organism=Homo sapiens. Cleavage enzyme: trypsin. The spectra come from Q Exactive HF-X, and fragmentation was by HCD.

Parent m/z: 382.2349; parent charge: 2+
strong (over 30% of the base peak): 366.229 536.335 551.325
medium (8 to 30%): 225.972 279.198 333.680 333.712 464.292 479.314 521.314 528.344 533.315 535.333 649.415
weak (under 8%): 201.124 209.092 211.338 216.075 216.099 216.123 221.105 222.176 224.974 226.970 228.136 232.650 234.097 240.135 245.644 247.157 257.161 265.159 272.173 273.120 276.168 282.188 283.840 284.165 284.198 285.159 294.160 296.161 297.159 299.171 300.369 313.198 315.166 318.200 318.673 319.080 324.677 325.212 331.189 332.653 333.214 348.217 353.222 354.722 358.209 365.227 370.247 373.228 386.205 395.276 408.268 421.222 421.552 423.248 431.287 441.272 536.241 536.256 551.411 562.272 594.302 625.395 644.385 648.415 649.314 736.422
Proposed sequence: GGLGLSGAK(+4)
Confidence in the match: 99%
Competing matches: -
Modified residues: a SILAC label on K9; Elemental formula: C32H54[2H]4N10O11; Theoretical neutral mass: 762.4538 Da; Precursor mass error: +1.9 ppm; Explained intensity: 40%; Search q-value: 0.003; From protein: Cytochrome b-c1 complex subunit 2, mitochondrial (UQCRC2, P22695); Organism: Homo sapiens; Order not shown by the fragments: A8-K9
Identified fragments:
ion	m/z
int(SGA)	216.10
y(2)	222.18
b(3)	228.14
a(4)	257.16
y(3)	279.20
int(LGL)	284.20
b(4)	285.16
int(GLSG)	315.17
y(7)++	325.21
y(4)-H2O	348.22
y(4)	366.23
precursor-H2O++	373.23
y(5)	479.31
y(6)	536.34
y(7)	649.42